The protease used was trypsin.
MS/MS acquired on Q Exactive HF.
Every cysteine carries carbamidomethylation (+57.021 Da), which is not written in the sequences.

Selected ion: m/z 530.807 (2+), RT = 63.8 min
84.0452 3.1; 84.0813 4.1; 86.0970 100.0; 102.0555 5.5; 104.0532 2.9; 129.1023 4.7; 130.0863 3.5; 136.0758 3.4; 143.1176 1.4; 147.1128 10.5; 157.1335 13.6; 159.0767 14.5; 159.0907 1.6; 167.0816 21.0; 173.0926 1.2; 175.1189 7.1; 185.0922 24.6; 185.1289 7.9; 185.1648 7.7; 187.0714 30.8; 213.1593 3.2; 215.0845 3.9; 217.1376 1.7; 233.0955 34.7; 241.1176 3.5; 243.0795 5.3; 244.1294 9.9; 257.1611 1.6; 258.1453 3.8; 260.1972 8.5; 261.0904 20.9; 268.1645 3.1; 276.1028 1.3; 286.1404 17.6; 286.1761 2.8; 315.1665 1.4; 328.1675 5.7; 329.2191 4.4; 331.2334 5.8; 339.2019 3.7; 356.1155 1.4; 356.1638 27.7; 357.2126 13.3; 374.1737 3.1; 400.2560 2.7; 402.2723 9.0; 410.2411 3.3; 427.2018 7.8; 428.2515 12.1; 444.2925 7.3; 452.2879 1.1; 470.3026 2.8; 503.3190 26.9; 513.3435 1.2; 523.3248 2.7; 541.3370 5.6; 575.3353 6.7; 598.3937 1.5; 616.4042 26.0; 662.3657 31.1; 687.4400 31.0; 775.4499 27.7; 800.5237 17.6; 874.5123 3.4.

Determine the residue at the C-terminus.
Lysine, written K.

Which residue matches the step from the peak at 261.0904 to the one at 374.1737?
The two peaks differ by 113.0833; this matches leucine or isoleucine (L/I), residue mass 113.0841.

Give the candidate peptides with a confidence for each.
EMLAITAAIK
Chance of being right: 0.99
Competing matches: -

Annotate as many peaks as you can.
84.05 = immonium E-H2O, 84.08 = immonium K-NH3, 86.10 = immonium L/I, 102.06 = a1, 104.05 = immonium M, 129.10 = y1-H2O, 130.09 = y1-NH3, 147.11 = y1, 157.13 = internal-LA-CO, 173.09 = internal-TA, 185.13 = internal-LA, 233.10 = a2, 243.08 = b2-H2O, 244.13 = internal-TAA, 260.20 = y2, 261.09 = b2, 268.16 = internal-AIT-H2O, 286.18 = internal-AIT, 331.23 = y3, 356.16 = b3-H2O, 357.21 = internal-AITA, 374.17 = b3, 402.27 = y4, 427.20 = b4-H2O, 503.32 = y5, 598.39 = y6-H2O, 616.40 = y6, 687.44 = y7, 800.52 = y8
Probably mixed in: DAVISMGIVR (2+), giving 175.12 = y1, 187.07 = b2, 286.14 = b3, 444.29 = y4, 575.34 = y5, 662.37 = y6, 775.45 = y7, 874.51 = y8